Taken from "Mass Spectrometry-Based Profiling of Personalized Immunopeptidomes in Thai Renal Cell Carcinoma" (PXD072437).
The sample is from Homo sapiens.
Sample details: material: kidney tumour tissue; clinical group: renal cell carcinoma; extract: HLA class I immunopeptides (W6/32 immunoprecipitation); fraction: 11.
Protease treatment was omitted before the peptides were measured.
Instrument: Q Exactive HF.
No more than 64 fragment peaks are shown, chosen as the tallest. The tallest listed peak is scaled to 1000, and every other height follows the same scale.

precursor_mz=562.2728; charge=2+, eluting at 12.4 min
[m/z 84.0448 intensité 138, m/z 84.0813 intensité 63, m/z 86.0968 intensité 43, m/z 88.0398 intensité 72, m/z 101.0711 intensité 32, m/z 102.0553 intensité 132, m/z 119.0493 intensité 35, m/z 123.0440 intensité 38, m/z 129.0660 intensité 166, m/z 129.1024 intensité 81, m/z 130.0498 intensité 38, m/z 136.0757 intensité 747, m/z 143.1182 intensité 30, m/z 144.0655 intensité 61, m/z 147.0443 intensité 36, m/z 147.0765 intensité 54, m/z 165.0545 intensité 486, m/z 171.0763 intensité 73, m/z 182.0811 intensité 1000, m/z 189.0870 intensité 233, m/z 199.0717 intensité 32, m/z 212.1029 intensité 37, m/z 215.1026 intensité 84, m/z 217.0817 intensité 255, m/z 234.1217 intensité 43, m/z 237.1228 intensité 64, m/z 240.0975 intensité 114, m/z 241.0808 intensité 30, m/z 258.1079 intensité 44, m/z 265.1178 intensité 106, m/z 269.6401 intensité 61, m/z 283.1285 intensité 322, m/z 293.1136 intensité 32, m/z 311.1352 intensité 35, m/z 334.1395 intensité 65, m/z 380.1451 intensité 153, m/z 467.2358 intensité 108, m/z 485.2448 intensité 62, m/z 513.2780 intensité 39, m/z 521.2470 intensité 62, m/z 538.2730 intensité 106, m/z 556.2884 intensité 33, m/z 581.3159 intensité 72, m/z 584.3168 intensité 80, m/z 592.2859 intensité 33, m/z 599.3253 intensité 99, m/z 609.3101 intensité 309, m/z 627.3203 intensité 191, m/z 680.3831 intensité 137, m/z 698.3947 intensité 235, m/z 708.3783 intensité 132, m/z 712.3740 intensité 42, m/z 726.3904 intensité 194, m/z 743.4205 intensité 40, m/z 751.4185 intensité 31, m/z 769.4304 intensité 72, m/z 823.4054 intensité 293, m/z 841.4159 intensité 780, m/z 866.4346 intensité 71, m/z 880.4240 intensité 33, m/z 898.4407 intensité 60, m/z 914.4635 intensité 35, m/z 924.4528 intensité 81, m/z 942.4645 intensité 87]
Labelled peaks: 182.0811 y1 +Y, 283.1285 y2 +T, 866.4346 y8, 258.1079 b2 +EQ, 485.2448 b4 +AR, 556.2884 b5 +A, 627.3203 b6 +A, 726.3904 b7 +V, 841.4159 b8 +D, 942.4645 b9 +T, 265.1178 y2-18, 380.1451 y3-18, 240.0975 b2-18, 241.0808 b2-17, 311.1352 b3-18, 467.2358 b4-18, 538.2730 b5-18, 269.6401 b5-18^2+, 609.3101 b6-18, 708.3783 b7-18, 823.4054 b8-18, 924.4528 b9-18, 102.0553 a1, 599.3253 a6, 698.3947 a7, 914.4635 a9, 189.0870 int(DT-28), 199.0717 int(DT-18), 215.1026 int(VD), 217.0817 int(DT), 84.0448 E-18 immonium, 88.0398 D immonium, 101.0711 Q immonium, 136.0757 Y immonium
Potential peptides:
  EQARAAVDTY (confidence 0.99)
Mods: none; Molecular formula: C47H74N14O18; Explained intensity: 75%; Backbone bonds with an ion: 7 of 9; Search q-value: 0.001; Neutral mass: 1122.531 Da; Stretches of unproven order: E1-Q2, A3-R4